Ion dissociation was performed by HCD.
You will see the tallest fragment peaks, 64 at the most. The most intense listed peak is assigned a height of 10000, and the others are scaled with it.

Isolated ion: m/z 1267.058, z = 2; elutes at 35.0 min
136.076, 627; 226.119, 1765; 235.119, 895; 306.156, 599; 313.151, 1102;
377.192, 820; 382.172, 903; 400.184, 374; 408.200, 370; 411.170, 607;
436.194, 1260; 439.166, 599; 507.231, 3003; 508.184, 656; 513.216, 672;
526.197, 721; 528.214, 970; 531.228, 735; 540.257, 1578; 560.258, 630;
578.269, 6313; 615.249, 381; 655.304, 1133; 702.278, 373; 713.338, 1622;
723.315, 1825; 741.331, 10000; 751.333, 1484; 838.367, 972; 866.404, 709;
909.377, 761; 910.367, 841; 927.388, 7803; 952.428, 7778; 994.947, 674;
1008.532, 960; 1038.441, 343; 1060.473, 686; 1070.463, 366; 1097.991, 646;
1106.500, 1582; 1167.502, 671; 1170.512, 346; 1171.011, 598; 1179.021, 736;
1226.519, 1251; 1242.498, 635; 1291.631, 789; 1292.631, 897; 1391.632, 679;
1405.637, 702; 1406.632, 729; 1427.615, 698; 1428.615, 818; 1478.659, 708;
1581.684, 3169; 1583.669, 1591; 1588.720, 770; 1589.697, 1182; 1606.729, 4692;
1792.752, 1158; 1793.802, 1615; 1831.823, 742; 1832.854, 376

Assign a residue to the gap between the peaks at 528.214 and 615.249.
The step is 87.035; serine (S) has residue mass 87.032 and matches it.

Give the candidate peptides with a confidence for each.
SNPHAAYPNPGPSTSQPQSSMGYSA
Estimated confidence: 99%

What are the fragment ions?
| m/z | ion |
|---|---|
| 741.331 | b7 |
| 927.388 | y9 |
| 952.428 | b9 |
| 578.269 | b6 |
| 1606.729 | b16 |
| 1581.684 | y16 |
| 507.231 | b5 |
| 723.315 | b7-H2O |
| 226.119 | int(QP) |
| 713.338 | a7 |
| 1106.500 | b11 |
| 540.257 | int(PHAAY) |
| 436.194 | b4 |
| 1589.697 | b16-NH3 |
| 313.151 | int(SQP) |
| 528.214 | y5 |
| 235.119 | int(PH) |
| 910.367 | y9-NH3 |
| 377.192 | int(PHAA) |
| 1428.615 | y14 isotope |
| 1588.720 | b16-H2O |
| 909.377 | y9-H2O |
| 1831.823 | b18 |
| 1179.021 | b23^2 |
| 1478.659 | b15 |
| 1427.615 | y14 |
| 1060.473 | b21-NH3^2 |
| 1391.632 | b14 |
| 994.947 | b20-NH3^2 |
| 560.258 | b6-H2O |
| 136.076 | Y immonium |
| 306.156 | int(PHA) |
| 439.166 | int(SMGY) |
| 1171.011 | b23-NH3^2 isotope |
| 615.249 | y6 |
| 400.184 | int(PQSS) |
| 702.278 | y7 |
| 408.200 | a4 |
| 1170.512 | b23-NH3^2 |

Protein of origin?
Cyclin-dependent kinase 8 (CDK8, P49336), residues 425 to 449.